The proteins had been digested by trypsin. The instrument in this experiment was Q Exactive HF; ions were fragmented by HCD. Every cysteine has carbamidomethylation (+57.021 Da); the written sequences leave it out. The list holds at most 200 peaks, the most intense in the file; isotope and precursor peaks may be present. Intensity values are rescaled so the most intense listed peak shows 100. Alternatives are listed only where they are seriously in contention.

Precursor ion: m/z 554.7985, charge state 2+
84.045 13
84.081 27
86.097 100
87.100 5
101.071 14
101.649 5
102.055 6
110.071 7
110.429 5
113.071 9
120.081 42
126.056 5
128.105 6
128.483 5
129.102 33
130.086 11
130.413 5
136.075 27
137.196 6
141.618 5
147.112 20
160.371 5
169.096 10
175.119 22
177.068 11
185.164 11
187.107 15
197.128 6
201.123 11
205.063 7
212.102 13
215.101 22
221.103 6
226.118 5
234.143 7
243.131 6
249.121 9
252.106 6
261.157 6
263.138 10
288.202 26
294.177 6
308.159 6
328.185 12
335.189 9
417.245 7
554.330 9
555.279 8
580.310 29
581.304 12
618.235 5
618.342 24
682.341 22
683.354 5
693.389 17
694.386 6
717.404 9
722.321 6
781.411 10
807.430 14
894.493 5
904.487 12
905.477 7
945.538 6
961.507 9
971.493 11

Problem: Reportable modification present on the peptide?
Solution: Yes; oxidation on M6.

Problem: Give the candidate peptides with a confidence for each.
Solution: VDLVTM(ox)VTSK
Est. probability: 99%
Next best: nothing close

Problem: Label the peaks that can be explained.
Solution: 86.097 [Imm-L/I] | 129.102 [y1-H2O] | 84.081 [Imm-K-NH3] | 618.342 [y6-CH4SO] | 215.101 [b2] | 682.341 [y6] | 147.112 [y1] | 187.107 [a2] | 328.185 [b3] | 130.086 [y1-NH3] | 781.411 [y7] | 335.189 [y3] | 234.143 [y2] | 894.493 [y8] | 87.100 [Imm-L/I iso1]
Probably co-isolated: M(ox)GPNIYELR (2+), giving 175.119 [y1] | 205.063 [b2] | 288.202 [y2] | 417.245 [y3] | 580.310 [y4] | 693.389 [y5] | 807.430 [y6] | 904.487 [y7] | 961.507 [y8]